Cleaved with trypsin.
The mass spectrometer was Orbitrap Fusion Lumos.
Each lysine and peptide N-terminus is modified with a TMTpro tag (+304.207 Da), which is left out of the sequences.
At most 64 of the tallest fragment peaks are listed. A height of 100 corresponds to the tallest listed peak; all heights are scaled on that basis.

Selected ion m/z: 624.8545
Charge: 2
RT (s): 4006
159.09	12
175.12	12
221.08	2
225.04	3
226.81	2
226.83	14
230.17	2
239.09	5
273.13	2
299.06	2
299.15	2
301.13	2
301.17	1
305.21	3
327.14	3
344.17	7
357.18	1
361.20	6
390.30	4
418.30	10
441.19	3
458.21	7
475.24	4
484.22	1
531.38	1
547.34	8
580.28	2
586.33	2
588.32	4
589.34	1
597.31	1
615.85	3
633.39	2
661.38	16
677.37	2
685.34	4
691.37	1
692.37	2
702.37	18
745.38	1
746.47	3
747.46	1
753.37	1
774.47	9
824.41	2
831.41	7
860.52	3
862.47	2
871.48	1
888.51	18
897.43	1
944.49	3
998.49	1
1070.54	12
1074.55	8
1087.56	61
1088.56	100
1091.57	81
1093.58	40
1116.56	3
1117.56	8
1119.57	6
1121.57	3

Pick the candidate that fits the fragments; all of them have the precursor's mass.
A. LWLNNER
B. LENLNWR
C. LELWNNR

B, that is, LENLNWR.

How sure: confident, 99%
Peak annotations: 702.37 [y5] | 888.51 [b5] | 661.38 [b3] | 175.12 [y1] | 159.09 [Imm-W] | 418.30 [b1] | 774.47 [b4] | 547.34 [b2] | 831.41 [y6] | 458.21 [y3-NH3] | 344.17 [y2-NH3] | 361.20 [y2] | 390.30 [a1] | 475.24 [y3] | 588.32 [y4] | 685.34 [y5-NH3] | 305.21 [intact tag] | 746.47 [a4] | 615.85 [precursor-H2O(2+)] | 860.52 [a5] | 633.39 [a3] | 357.18 [internal ENL] | 871.48 [b5-NH3]